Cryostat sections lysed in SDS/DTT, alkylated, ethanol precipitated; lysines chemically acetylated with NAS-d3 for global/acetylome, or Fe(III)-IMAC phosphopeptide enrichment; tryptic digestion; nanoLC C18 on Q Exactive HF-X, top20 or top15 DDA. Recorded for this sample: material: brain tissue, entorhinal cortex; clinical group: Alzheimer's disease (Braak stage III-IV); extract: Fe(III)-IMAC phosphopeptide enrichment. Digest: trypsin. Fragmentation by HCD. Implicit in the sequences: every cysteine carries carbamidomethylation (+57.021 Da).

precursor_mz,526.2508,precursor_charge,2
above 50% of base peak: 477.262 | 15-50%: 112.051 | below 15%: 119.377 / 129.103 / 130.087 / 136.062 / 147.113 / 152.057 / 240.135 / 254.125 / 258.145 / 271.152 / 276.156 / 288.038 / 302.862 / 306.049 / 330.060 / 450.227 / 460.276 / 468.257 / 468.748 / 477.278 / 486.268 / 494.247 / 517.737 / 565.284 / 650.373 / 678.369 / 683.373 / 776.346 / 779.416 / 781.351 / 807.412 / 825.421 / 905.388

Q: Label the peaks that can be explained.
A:
147.113,y1
276.156,y2
460.276,y4
781.351,y7
271.152,b2
776.346,b7
905.388,b8
129.103,y1-H2O
130.087,y1-NH3
258.145,y2-H2O
683.373,y7-H3PO4
254.125,b2-NH3
494.247,b5-H3PO4
565.284,b6-H3PO4
678.369,b7-H3PO4
807.412,b8-H3PO4
477.262,prec-H3PO4^2
517.737,prec-NH3^2

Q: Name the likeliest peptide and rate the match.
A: NRPGS[Phospho]ALEK (confidence 0.99)

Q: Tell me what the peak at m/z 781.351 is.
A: The peak at m/z 781.351 belongs to y7, i.e. the last 7 residues (PGSALEK), charge 1+.

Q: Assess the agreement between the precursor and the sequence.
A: From the calculated m/z, 526.2502, an error of +1.1 ppm follows.

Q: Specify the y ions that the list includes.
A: y1, y2, y4 and y7.